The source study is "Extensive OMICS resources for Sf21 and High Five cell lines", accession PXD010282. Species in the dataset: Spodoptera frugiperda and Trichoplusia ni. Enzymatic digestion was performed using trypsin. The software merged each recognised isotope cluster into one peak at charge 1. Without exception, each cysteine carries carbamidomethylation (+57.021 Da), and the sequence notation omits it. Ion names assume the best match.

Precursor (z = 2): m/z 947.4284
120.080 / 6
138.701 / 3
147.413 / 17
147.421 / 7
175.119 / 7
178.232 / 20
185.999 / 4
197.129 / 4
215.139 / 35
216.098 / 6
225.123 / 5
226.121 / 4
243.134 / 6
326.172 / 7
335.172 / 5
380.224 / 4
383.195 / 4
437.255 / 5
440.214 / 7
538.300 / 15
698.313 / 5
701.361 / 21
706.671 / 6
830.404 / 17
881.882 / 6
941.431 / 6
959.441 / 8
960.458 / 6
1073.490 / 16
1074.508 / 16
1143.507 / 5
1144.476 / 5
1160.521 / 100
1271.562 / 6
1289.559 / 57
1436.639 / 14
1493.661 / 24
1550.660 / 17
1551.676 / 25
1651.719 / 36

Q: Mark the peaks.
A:
120.080: immonium F
175.119: y1
215.139: a2
216.098: internal TGG
225.123: b2-H2O
243.134: b2
326.172: b3-H2O
383.195: b4-H2O
437.255: y3
440.214: b5-H2O
538.300: y4
701.361: y5
830.404: y6
941.431: y7-H2O
959.441: y7
1073.490: y8
1143.507: y9-NH3
1160.521: y9
1271.562: y10-H2O
1289.559: y10
1436.639: y11
1493.661: y12
1550.660: y13
1551.676: y13 isotope
1651.719: y14

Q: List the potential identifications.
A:
- ELTGGFESNEEYTYVR [99%]

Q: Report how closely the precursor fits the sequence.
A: The calculated m/z is 947.4287, so the error is -0.3 ppm.

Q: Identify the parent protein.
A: Uncharacterized protein LOC113501752 (LOC113501752, A0A7E5WDI8, Trichoplusia ni), residues 1177 to 1192.

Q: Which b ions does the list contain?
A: b2.

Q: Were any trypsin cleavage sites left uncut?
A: No missed sites.